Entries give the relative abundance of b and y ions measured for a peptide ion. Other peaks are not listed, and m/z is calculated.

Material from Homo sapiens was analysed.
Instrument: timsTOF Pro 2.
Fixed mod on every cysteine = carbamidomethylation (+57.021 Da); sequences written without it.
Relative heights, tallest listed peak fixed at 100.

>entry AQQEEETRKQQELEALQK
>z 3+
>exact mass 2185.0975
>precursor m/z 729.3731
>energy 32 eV
m/z|Abundance|Annotation
459.293|24|y4
736.415|100|y12(2+)
865.458|72|y14(2+)
899.932|39|b15(2+)
929.979|31|y15(2+)
956.474|32|b16(2+)
972.438|83|b8
994.008|61|y16(2+)
//

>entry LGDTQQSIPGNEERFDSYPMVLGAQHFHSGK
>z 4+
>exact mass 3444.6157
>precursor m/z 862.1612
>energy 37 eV
m/z|Abundance|Annotation
286.140|26|b3
356.680|40|y6(2+)
387.187|22|b4
428.225|39|y4
484.738|71|y9(2+)
515.246|53|b5
541.281|28|y10(2+)
575.294|26|y5
590.815|49|y11(2+)
643.305|100|b6
704.861|83|y13(2+)
712.353|28|y6
730.337|50|b7
786.393|40|y14(2+)
840.411|50|y7
843.421|53|b8
911.448|7|y8
937.929|21|b17(2+)
968.470|38|y9
997.495|32|b10
1019.461|49|b18(2+)
1039.007|21|y18(2+)
1067.987|33|b19(2+)
1081.554|23|y10
1111.538|39|b11
1133.508|29|b20(2+)
1180.622|27|y11
1240.580|20|b12
1253.582|26|y22(2+)
1302.108|17|y23(2+)
1303.613|11|b24(2+)
1311.663|24|y12
1358.651|32|y24(2+)
1402.167|16|y25(2+)
1408.715|32|y13
1466.196|37|y26(2+)
//

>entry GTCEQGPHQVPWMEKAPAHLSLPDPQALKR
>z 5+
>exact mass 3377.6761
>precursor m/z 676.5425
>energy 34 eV
m/z|Abundance|Annotation
356.727|100|y6(2+)
416.298|78|y3
462.767|92|y8(2+)
487.335|49|y4
498.204|76|b9(2+)
519.309|87|y9(2+)
547.738|42|b10(2+)
576.208|63|b5
596.264|53|b11(2+)
615.394|72|y5
619.367|52|y11(2+)
687.896|67|y12(2+)
712.446|98|y6
771.941|89|y14(2+)
827.473|48|y7
871.507|30|y16(2+)
924.526|68|y8
936.029|65|y17(2+)
995.400|24|b9
1001.549|40|y18(2+)
1037.610|46|y9
1071.486|31|b19(2+)
1094.468|32|b10
1094.588|37|y19(2+)
1124.642|44|y10
1128.028|39|b20(2+)
1143.115|42|y20(2+)
1374.785|44|y12
1377.600|17|b12
//

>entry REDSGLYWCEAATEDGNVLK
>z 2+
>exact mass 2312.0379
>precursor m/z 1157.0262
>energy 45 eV
m/z|Abundance|Annotation
401.178|97|b3
488.210|15|b4
530.330|55|y5
658.315|17|b6
821.379|77|b7
875.447|80|y8
946.484|75|y9
1007.458|61|b8
1367.568|100|b11
//

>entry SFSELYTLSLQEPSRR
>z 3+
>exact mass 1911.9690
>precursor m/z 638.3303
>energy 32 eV
m/z|Abundance|Annotation
235.108|8|b2
322.140|11|b3
418.252|15|y3
443.249|32|y7(2+)
451.182|13|b4
486.765|31|y8(2+)
515.305|23|y4
543.307|16|y9(2+)
564.266|14|b5
593.831|45|y10(2+)
644.347|8|y5
675.362|59|y11(2+)
727.330|13|b6
731.904|39|y12(2+)
772.406|6|y6
796.426|29|y13(2+)
839.942|100|y14(2+)
885.490|7|y7
913.476|15|y15(2+)
972.522|14|y8
1085.606|9|y9
1349.717|2|y11
//